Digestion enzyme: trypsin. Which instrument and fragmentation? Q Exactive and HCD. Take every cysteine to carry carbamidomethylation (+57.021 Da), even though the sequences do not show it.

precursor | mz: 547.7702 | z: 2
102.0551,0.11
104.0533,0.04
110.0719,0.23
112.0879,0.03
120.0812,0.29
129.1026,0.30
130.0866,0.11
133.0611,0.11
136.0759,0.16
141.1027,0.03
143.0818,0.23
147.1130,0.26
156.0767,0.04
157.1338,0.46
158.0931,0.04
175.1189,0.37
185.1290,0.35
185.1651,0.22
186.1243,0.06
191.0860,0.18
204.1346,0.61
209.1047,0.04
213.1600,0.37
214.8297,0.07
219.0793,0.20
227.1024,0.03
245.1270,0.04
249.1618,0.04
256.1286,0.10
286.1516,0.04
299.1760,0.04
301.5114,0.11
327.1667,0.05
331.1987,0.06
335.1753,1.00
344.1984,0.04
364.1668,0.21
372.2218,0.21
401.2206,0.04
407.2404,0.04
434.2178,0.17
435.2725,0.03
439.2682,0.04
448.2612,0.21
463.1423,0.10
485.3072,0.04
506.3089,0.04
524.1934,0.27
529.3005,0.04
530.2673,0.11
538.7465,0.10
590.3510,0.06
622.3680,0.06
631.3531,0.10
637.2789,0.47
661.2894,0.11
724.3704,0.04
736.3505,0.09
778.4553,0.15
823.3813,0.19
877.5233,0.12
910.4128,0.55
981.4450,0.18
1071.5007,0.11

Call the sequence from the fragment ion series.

Given a precursor m/z of 547.7702 and a charge of 2+, the neutral mass equals 1093.526 Da.

Reading from the C-terminal end, the y series starts at water plus a proton (19.018):
y1 147.1130: +128.0952 = K
y2 204.1346: +57.0216 = G
y3 364.1668: +160.0322 = C(+57.02)
y4 524.1934: +160.0266 = C(+57.02)
y5 637.2789: +113.0855 = L/I
y6 736.3505: +99.0716 = V
y7 823.3813: +87.0308 = S
y8 910.4128: +87.0315 = S
y9 981.4450: +71.0322 = A
What is left from the last y ion to MH+: 113.09 = L/I

The assignment is LASSVLCCGK, and calculation gives its mass as 1093.526 Da. These steps cannot tell L from I.

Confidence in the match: 99%
Peaks accounted for: 204.13 = y2; 910.41 = y8; 637.28 = y5; 157.13 = a2; 185.13 = b2; 129.10 = y1-H2O; 524.19 = y4; 147.11 = y1; 364.17 = y3; 823.38 = y7; 981.45 = y9; 130.09 = y1-NH3; 736.35 = y6; 186.12 = y2-H2O